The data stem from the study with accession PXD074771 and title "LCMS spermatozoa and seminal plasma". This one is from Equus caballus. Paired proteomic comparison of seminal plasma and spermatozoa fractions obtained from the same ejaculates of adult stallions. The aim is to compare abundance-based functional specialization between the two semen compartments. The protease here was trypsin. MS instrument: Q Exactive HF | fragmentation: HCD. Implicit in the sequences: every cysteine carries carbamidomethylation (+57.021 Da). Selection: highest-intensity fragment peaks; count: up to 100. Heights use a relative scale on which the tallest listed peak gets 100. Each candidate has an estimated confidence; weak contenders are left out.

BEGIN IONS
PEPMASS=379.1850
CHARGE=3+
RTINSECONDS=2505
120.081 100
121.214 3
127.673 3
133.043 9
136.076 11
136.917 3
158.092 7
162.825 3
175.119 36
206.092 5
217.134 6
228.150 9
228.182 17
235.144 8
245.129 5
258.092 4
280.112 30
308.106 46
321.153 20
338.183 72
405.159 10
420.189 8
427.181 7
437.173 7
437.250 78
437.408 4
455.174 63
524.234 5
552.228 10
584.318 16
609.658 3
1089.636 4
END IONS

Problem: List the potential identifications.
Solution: CFFPFVYR
Reliability: confident, 99%

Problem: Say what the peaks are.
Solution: [(120.081, "imm(F)"), (437.250, "y(3)"), (338.183, "y(2)"), (455.174, "b(3)"), (308.106, "b(2)"), (175.119, "y(1)"), (280.112, "a(2)"), (321.153, "y(2)-NH3"), (584.318, "y(4)"), (136.076, "imm(Y)"), (552.228, "b(4)"), (133.043, "a(1)"), (158.092, "y(1)-NH3"), (427.181, "a(3)"), (217.134, "FP-CO internal"), (524.234, "a(4)"), (245.129, "FP internal")]

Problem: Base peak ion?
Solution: The m/z 120.081 peak is imm(F), meaning the immonium ion of phenylalanine.